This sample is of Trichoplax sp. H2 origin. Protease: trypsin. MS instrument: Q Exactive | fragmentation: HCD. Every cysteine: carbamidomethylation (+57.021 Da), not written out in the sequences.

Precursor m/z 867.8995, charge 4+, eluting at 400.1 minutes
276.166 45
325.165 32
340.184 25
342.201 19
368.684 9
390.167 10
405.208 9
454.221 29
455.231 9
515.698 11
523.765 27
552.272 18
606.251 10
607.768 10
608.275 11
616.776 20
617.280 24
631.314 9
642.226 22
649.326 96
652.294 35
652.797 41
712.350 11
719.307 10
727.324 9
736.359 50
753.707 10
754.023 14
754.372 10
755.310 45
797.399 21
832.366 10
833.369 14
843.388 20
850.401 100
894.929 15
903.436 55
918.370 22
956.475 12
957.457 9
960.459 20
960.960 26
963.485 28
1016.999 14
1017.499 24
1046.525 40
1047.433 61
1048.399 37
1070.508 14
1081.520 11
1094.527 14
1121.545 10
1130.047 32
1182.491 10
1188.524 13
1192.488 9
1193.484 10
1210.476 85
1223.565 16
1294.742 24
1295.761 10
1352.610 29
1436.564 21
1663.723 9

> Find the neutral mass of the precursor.
3467.569 Da; that is (m/z − 1.00728) times 4.

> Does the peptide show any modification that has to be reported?
Negative.

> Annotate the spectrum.
y2 (276.17), y5^2 (325.17), internal PEL (340.18), y6^2 (368.68), internal EYP (390.17), y3 (405.21), b8-17^2 (515.70), y4 (552.27), y5-18 (631.31), b5 (642.23), y5 (649.33), internal PDLKEE (712.35), y6 (736.36), y19^3 (753.71), b6 (755.31), y13^2 (797.40), y7-17 (833.37), y7 (850.40), y15-17^2 (894.93), y15^2 (903.44), b7 (918.37), y16^2 (960.46), y16^2 iso1 (960.96), y8 (963.49), y17^2 (1017.00), y17^2 iso1 (1017.50), y18^2 (1081.52), y9 (1094.53), y19-17^2 (1121.55), y19^2 (1130.05), b9 (1210.48), y10 (1223.57), y11 (1352.61), b11 (1436.56)

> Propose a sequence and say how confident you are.
NTCEHIYEYPELNPDLKEEMINSPFETR (confident)

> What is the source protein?
GMP phosphodiesterase delta subunit domain-containing protein (TRIADDRAFT_27980, B3S1X7, Trichoplax adhaerens), residues 168 to 195.

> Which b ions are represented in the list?
b5, b6, b7, b9 and b11.

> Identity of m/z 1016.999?
mz=1016.999; ion=y17^2; description=the last 17 residues (LNPDLKEEMINSPFETR), charge 2+